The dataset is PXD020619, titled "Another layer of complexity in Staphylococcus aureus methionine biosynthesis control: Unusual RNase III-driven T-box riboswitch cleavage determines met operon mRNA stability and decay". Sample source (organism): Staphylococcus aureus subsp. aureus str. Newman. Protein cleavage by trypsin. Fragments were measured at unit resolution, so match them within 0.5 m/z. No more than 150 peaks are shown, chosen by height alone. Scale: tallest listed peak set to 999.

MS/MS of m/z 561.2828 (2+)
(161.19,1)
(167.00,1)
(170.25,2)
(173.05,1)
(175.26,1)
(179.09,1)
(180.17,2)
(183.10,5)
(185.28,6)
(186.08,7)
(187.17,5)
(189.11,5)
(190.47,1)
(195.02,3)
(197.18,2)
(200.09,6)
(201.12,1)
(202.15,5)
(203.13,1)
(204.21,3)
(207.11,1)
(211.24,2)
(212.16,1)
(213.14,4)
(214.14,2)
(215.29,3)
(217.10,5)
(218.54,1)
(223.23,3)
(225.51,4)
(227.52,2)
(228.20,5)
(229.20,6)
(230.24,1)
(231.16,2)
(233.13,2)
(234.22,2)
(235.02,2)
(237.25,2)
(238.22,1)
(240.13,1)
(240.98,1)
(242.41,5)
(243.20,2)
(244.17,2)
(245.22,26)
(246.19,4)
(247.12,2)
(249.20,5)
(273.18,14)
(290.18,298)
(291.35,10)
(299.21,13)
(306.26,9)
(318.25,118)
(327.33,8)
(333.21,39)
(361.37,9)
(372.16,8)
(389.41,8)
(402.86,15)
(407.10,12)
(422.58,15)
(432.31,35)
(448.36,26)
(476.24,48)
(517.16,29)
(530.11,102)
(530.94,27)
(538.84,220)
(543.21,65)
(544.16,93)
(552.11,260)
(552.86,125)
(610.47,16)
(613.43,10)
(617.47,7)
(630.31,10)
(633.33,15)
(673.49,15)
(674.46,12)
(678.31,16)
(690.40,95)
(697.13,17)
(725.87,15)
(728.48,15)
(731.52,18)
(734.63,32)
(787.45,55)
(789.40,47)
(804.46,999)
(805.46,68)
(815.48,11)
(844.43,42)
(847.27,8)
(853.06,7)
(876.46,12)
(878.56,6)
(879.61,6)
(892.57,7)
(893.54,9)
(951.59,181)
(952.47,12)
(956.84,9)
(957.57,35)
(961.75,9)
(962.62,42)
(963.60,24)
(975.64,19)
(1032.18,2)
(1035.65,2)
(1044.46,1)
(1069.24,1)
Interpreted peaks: 804.46: y7, 290.18: a2, 552.11: p-H2O++, 951.59: y8, 318.25: b2, 690.40: y6, 805.46: y7 isotope, 543.21: b4-NH3, 787.45: y7-NH3, 476.24: y8++, 789.40: b6, 333.21: y3, 432.31: b3, 957.57: b8-H2O, 448.36: y4, 952.47: y8 isotope
ID: (cam)-LFNQNDSVK (80%)
Measured neutral mass: 1120.551 Da